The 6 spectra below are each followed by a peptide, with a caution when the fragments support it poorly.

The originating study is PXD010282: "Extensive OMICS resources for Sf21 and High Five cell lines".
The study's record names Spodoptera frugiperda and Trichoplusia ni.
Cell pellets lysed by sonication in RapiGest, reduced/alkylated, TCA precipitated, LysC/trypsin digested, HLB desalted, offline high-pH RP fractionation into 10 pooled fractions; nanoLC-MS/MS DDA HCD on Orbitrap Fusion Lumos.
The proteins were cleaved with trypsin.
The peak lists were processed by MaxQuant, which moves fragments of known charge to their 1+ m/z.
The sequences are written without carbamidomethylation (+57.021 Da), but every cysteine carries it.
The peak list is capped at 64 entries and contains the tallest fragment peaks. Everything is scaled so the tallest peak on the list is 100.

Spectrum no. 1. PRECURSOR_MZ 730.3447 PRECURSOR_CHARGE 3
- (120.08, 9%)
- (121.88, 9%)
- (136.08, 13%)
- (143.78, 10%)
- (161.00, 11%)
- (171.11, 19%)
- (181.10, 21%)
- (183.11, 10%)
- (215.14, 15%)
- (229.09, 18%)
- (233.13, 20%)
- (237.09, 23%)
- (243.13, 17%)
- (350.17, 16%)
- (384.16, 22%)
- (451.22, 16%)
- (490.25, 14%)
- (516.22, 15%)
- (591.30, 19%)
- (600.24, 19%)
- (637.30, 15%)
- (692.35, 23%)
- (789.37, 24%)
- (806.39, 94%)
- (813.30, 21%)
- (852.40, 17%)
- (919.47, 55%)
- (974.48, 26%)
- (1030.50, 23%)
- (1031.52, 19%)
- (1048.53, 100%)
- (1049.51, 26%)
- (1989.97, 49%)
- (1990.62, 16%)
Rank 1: NNQNEETPTIELNTTDLDK (high, 90%)
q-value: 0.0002 | Species: Trichoplusia ni | Stretches of unproven order: Q3-E5, E6-I10, D16-K19
Identified fragments: 215.14: int. TI; 229.09: b2; 243.13: int. IE; 490.25: y4; 591.30: y5; 600.24: b5; 692.35: y6; 789.37: y7-NH3; 806.39: y7; 813.30: b7-NH3; 919.47: y8; 1030.50: y9-H2O; 1048.53: y9

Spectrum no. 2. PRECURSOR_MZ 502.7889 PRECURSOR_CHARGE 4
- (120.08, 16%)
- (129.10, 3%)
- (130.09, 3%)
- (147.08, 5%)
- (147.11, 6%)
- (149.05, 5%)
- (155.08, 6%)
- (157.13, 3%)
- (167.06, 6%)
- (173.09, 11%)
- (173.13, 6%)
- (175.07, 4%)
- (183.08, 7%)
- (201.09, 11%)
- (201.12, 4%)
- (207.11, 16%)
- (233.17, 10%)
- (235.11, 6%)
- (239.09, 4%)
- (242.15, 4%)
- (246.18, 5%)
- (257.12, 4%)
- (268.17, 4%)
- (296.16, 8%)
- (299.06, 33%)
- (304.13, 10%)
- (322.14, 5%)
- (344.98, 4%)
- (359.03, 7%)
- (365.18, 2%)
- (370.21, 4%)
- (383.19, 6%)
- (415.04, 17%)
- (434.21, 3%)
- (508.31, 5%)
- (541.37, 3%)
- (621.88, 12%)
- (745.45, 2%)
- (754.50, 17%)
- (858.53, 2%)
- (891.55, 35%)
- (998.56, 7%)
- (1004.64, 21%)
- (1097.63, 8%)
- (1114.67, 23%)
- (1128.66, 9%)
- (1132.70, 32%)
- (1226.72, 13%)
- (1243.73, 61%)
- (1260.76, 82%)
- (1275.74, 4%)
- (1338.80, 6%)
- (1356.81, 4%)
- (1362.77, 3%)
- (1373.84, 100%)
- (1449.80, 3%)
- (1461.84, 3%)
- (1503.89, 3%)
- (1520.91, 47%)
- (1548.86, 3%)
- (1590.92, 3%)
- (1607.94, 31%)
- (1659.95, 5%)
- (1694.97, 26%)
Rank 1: EALSSFIQQIHGRPVVVK (very high, 99%)
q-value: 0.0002 | Stretches of unproven order: E1-A2, P14-V15
Identified fragments: 120.08: imm F; 129.10: y1-H2O; 130.09: y1-NH3; 147.08: int. SS-CO; 147.11: y1; 173.09: a2; 173.13: y3++; 175.07: int. SS; 183.08: b2-H2O; 201.09: b2; 201.12: int. LS; 207.11: int. SF-CO; 233.17: y6+++; 235.11: int. SF; 242.15: int. IQ; 246.18: y2; 257.12: int. QQ; 296.16: b3-H2O; 304.13: int. SSF-H2O; 322.14: int. SSF; 370.21: int. IQQ; 383.19: b4-H2O; 541.37: y5; 754.50: y7; 891.55: y8; 1004.64: y9; 1132.70: y10; 1243.73: y11-NH3; 1260.76: y11; 1356.81: y12-NH3; 1373.84: y12; 1503.89: y13-NH3; 1520.91: y13; 1590.92: y14-NH3; 1607.94: y14; 1694.97: y15

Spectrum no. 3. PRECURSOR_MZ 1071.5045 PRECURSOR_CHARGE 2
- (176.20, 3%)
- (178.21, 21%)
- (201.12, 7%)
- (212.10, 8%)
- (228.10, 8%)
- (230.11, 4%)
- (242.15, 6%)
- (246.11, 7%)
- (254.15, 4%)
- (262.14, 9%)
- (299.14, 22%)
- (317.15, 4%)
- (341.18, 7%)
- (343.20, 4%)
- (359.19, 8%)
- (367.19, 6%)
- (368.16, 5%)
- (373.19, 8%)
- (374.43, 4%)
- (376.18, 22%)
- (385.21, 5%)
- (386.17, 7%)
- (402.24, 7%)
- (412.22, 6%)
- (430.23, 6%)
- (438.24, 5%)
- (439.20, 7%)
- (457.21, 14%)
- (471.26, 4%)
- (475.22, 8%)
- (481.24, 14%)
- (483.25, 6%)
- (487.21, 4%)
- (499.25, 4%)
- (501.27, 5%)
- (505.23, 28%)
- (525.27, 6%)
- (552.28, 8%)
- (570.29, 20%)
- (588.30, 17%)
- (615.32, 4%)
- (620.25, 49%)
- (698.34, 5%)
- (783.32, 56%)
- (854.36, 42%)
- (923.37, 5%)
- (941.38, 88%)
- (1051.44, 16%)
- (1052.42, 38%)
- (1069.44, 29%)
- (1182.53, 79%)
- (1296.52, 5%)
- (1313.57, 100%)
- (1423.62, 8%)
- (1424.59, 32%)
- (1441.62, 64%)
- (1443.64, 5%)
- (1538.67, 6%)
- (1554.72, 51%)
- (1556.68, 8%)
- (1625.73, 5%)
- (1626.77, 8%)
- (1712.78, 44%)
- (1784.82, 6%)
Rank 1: LSGTASALQMLQSAYDENDK (very high, 99%)
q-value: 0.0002 | Species: Trichoplusia ni | Stretches of unproven order: L1-S2, G3-T4, D19-K20
Identified fragments: 201.12: b2; 212.10: int. GTA-H2O; 228.10: int. SGT-H2O; 230.11: int. GTA; 242.15: int. LQ; 246.11: int. SGT; 262.14: y2; 341.18: b4-H2O; 359.19: b4; 373.19: int. LQM; 376.18: y3; 402.24: a5; 412.22: b5-H2O; 430.23: b5; 487.21: y4-H2O; 499.25: b6-H2O; 505.23: y4; 570.29: b7-H2O; 588.30: b7; 620.25: y5; 783.32: y6; 854.36: y7; 923.37: y8-H2O; 941.38: y8; 1051.44: y9-H2O; 1052.42: y9-NH3; 1069.44: y9; 1182.53: y10; 1313.57: y11; 1423.62: y12-H2O; 1424.59: y12-NH3; 1441.62: y12; 1554.72: y13; 1625.73: y14; 1712.78: y15

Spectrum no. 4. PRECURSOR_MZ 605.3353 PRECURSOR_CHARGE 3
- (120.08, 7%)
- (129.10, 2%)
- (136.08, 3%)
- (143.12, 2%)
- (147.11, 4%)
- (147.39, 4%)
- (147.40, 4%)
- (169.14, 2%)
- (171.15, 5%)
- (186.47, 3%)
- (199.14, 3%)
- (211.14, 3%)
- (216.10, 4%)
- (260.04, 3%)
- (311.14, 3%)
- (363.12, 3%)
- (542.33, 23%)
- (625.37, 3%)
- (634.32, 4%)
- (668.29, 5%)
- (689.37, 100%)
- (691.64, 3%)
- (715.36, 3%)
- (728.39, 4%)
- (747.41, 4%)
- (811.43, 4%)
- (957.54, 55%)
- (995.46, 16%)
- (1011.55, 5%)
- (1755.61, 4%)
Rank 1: KGSVLGM(ox)PAPLLVQMEK (high, 90%)
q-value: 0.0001 | Species: Trichoplusia ni | Stretches of unproven order: K1-G6, P8-A9, P10-L11, V13-E16
Identified fragments: 129.10: y1-H2O; 147.11: y1; 211.14: int. PL; 542.33: b6; 625.37: b7-CH4SO; 634.32: y5; 689.37: b7; 747.41: y6; 957.54: y8; 1011.55: y9-NH3

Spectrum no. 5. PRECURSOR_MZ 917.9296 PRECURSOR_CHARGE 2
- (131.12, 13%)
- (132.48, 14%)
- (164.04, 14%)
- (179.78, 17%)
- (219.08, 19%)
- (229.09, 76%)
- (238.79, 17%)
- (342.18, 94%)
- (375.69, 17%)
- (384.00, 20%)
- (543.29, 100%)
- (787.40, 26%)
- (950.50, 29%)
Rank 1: NNLMLMDTVEMPANNK (low, 60%)
Identified fragments: 229.09: b2; 342.18: b3; 543.29: y5

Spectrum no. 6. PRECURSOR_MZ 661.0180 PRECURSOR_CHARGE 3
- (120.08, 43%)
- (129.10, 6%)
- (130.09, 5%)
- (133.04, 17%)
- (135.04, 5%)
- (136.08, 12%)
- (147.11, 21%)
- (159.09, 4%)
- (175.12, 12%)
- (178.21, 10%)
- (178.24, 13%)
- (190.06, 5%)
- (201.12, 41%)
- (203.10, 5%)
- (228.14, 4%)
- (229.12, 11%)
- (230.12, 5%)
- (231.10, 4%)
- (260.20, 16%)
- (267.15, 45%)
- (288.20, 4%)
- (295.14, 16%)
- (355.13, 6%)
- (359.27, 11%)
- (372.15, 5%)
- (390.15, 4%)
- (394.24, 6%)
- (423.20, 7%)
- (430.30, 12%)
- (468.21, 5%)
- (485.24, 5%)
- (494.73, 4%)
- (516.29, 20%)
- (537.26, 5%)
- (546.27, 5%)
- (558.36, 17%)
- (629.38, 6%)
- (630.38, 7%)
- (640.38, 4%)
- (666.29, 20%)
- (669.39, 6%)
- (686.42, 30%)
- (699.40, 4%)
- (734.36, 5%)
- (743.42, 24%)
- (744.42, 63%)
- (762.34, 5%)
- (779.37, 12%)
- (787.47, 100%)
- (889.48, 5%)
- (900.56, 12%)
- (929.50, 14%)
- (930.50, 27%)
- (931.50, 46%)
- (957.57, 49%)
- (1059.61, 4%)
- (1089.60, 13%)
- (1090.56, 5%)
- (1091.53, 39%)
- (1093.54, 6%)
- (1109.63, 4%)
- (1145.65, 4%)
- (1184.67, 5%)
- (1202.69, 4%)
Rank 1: FFQENLGSTGLTQQAVLK (very high, 99%)
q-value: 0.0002 | Species: Trichoplusia ni | Stretches of unproven order: E4-N5, S8-T9
Identified fragments: 120.08: imm F; 129.10: y1-H2O; 130.09: y1-NH3; 147.11: y1; 228.14: int. NL; 230.12: int. TQ; 260.20: y2; 267.15: a2; 295.14: b2; 359.27: y3; 372.15: int. QEN; 394.24: y7++; 423.20: b3; 430.30: y4; 485.24: int. QENL; 558.36: y5; 666.29: b5; 669.39: y6-NH3; 686.42: y6; 762.34: b6-NH3; 779.37: b6; 787.47: y7; 900.56: y8; 957.57: y9; 1145.65: y11; 1184.67: y12-H2O; 1202.69: y12